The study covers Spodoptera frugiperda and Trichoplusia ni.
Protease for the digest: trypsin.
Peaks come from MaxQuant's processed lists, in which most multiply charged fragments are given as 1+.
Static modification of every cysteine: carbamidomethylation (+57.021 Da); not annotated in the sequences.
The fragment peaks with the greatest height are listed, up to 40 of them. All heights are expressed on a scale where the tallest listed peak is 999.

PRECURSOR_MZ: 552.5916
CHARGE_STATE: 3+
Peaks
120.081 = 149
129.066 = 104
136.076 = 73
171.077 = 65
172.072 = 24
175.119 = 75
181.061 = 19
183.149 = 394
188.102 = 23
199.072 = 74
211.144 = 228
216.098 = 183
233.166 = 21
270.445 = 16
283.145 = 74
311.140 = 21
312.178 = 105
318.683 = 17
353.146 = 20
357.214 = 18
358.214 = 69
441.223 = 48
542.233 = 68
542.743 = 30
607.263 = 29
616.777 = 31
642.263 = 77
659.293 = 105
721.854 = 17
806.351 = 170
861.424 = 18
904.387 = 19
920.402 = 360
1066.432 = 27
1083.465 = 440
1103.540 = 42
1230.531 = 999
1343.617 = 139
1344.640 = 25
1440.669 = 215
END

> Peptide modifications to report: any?
Yes, specifically dioxidation on W9.

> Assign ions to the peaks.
{"y(1)": 175.119, "y(2)": 312.178, "y(3)": 441.223, "y(4)": 659.293, "y(5)": 806.351, "y(6)": 920.402, "y(7)": 1083.465, "y(7)++": 542.233, "y(8)": 1230.531, "y(9)": 1343.617, "y(10)": 1440.669, "b(2)": 216.098, "y(4)-NH3": 642.263, "y(7)-NH3": 1066.432, "y(8)-NH3++": 607.263, "b(2)-NH3": 199.072, "a(2)": 188.102, "int(PI-CO)": 183.149, "int(PI)": 211.144, "int(FY-CO)": 283.145, "int(FY)": 311.140, "int(PIF)": 358.214, "immonium F": 120.081, "immonium Y": 136.076}

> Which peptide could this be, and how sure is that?
TNPIFYNFW(+31.99)EHR
Conf.: 0.90
Not ruled out: n/a

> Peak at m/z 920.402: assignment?
Peak m/z 920.402 -> y(6): the last 6 residues (NFWEHR), charge 1+.

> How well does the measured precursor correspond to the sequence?
Using the theoretical m/z of 552.5916, one obtains an error of +0.1 ppm.

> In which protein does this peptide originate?
Hypoxia up-regulated protein 1 (LOC113508064, A0A7E5X2D5, Trichoplusia ni), residues 737 to 748; number of other genes with the same peptide: 1.